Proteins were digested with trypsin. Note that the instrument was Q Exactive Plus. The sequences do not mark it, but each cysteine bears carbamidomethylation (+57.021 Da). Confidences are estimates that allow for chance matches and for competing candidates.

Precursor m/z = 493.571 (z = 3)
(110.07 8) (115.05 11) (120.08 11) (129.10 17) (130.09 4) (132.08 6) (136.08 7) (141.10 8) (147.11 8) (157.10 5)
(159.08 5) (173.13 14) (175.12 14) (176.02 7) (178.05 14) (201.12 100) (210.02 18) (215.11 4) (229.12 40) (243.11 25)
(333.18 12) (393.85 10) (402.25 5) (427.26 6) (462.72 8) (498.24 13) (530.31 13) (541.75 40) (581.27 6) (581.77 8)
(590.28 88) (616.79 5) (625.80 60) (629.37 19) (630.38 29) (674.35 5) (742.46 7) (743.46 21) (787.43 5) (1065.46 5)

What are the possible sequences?
DIAPSAGSDRYGGGR (secure)

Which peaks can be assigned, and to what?
175.12 y1 +R, 333.18 y6++, 462.72 y9++ +GSD, 498.24 y10++ +A, 541.75 y11++ +S, 590.28 y12++ +P, 393.85 y12+++, 625.80 y13++ +A, 229.12 b2 +DI, 215.11 y2-NH3, 1065.46 y11-NH3, 581.27 y12-H2O++, 581.77 y12-NH3++, 616.79 y13-H2O++, 201.12 a2, 115.05 int(GG), 159.08 int(SA), 136.08 immonium Y